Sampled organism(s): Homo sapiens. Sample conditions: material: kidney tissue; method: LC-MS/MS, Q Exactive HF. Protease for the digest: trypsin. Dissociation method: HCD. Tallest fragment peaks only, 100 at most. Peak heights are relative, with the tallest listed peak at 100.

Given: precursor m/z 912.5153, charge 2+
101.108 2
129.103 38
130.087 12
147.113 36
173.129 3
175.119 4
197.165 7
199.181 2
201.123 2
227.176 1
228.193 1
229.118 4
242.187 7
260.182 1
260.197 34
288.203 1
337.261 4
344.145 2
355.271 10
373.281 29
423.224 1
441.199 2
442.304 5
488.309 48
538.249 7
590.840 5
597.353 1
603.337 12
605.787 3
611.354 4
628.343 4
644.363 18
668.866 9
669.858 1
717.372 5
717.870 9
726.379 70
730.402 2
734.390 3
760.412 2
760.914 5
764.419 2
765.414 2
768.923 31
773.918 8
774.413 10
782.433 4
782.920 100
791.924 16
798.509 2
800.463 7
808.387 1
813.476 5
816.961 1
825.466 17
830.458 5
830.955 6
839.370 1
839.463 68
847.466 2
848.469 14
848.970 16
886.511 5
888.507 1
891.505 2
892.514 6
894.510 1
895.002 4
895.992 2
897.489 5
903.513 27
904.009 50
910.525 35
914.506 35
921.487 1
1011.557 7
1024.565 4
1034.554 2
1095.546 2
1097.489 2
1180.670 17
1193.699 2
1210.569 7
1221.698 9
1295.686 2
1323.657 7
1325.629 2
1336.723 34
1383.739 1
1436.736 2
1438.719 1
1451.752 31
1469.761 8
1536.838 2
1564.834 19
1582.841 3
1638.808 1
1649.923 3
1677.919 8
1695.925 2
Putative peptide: KLLSSDRNPPIDDLIK - 99%
Modifications: none
Elemental formula: C80H138N22O26
Monoisotopic mass: 1823.0153 Da
Precursor error: +0.4 ppm
Share of listed intensity explained: 87%
Observed mass: 1823.016 Da
Annotation: 101.11 -> a1 | 129.10 -> y1-18 | 130.09 -> y1-17 | 147.11 -> y1 | 173.13 -> LS-28 internal | 199.18 -> LL-28 internal | 201.12 -> LS internal | 227.18 -> LL internal | 229.12 -> ID internal | 242.19 -> b2 | 260.20 -> y2 | 337.26 -> b3-18 | 344.15 -> IDD internal | 355.27 -> b3 | 373.28 -> y3 | 423.22 -> PPID internal | 441.20 -> PIDD internal | 442.30 -> b4 | 488.31 -> y4 | 538.25 -> PPIDD internal | 590.84 -> y10(2+) | 603.34 -> y5 | 611.35 -> b11(2+) | 644.36 -> b6 | 668.87 -> b12(2+) | 717.37 -> b13-18(2+) | 717.87 -> b13-17(2+) | 726.38 -> b13(2+) | 773.92 -> b14-18(2+) | 774.41 -> b14-17(2+) | 782.92 -> b14(2+) | 791.92 -> y14(2+) | 800.46 -> b7 | 813.48 -> y7 | 830.46 -> b15-18(2+) | 830.96 -> b15-17(2+) | 839.46 -> b15(2+) | 848.47 -> y15(2+) | 848.97 -> y15(2+) iso1 | 886.51 -> a8 | 892.51 -> y8-18 | 903.51 -> p-18(2+) | 904.01 -> p-17(2+) | 910.53 -> y8 | 914.51 -> b8 | 1011.56 -> b9 | 1024.57 -> y9 | 1180.67 -> y10 | 1193.70 -> a11 | 1221.70 -> b11 | 1295.69 -> y11 | 1336.72 -> b12 | 1451.75 -> b13 | 1469.76 -> y13 | 1536.84 -> a14 | 1564.83 -> b14 | 1582.84 -> y14 | 1649.92 -> a15 | 1677.92 -> b15 | 1695.93 -> y15